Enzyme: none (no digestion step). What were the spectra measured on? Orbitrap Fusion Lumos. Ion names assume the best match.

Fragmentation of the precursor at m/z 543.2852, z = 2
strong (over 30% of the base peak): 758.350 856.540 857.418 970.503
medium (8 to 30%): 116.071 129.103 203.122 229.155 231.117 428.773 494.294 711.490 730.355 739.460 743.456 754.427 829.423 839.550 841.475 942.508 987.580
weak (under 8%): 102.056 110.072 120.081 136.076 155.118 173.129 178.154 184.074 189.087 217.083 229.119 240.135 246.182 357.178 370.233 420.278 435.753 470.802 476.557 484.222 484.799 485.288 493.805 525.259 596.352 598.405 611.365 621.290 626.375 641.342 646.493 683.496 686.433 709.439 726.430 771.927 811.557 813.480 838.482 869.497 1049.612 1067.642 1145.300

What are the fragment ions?
102.056 is imm(E); 110.072 is imm(H); 116.071 is y1; 120.081 is imm(F); 189.087 is a2; 217.083 is b2; 229.155 is y2; 621.290 is b5; 730.355 is a6; 758.350 is b6; 829.423 is a7; 857.418 is b7; 869.497 is y7; 942.508 is a8; 970.503 is b8

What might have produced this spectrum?
SEKEFHVLP
Match probability: 98%
Alternatives: nothing close
Likely co-fragmented peptide: VMLGGRNIKV [z=2] - 231.117 is b2; 246.182 is y2; 686.433 is y6; 743.456 is y7; 841.475 is b8; 856.540 is y8; 987.580 is y9